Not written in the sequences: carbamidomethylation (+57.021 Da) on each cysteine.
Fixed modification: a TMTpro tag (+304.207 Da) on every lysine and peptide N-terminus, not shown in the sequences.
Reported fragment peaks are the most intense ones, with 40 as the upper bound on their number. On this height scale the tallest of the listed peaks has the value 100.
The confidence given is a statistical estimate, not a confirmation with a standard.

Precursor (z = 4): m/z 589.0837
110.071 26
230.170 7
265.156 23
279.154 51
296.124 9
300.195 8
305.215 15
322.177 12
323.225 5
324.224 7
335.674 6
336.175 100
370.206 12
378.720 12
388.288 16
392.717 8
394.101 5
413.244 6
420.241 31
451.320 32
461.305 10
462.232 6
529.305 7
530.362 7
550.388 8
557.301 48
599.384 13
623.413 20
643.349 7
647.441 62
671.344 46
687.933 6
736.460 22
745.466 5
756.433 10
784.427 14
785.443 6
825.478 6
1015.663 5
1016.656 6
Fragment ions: 110.071 -> imm(H), 279.154 -> b2++, 305.215 -> whole tag, 324.224 -> y3++, 336.175 -> b3++, 392.717 -> b4++, 394.101 -> int(PES[Phospho]), 420.241 -> b1, 451.320 -> y1, 529.305 -> a2, 530.362 -> int(PK), 550.388 -> y2, 557.301 -> b2, 623.413 -> y6-H3PO4++, 643.349 -> a3, 647.441 -> y3, 671.344 -> b3, 687.933 -> y7-H3PO4++, 736.460 -> y8-H3PO4++, 756.433 -> a4, 784.427 -> b4, 785.443 -> y8++
Proposed peptide: DHNIPES[Phospho]PKPVK (0.99)
PTMs: phosphorylation on S7; Molecular formula: C84[13C]21H173N20[15N]6O31P; Precursor error: +1.4 ppm; Matched intensity: 76%; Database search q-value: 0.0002; Protein: Isoform 5 of Myosin-10 (MYH10, P35580-5); Position in protein: 207-218; Protein's organism: Homo sapiens; Observed mass: 2352.306 Da; Order taken from the database: P5-K9

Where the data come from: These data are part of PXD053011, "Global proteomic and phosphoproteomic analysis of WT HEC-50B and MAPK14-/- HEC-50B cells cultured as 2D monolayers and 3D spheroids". The sample under study is from Homo sapiens. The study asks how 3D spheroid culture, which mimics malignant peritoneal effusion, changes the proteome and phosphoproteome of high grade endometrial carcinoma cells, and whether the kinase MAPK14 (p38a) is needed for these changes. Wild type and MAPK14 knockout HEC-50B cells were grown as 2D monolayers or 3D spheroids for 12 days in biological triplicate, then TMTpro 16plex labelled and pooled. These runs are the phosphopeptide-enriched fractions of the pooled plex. The sample: strain: HEC-50B; material: cells; time: 12 days culture; extract: phosphopeptides (Fe-NTA enrichment); mixed conditions: wild type and MAPK14 knockout, 2D monolayer and 3D spheroid; fraction: 4. Digestion enzyme: trypsin. These are HCD spectra acquired on Orbitrap Exploris 480.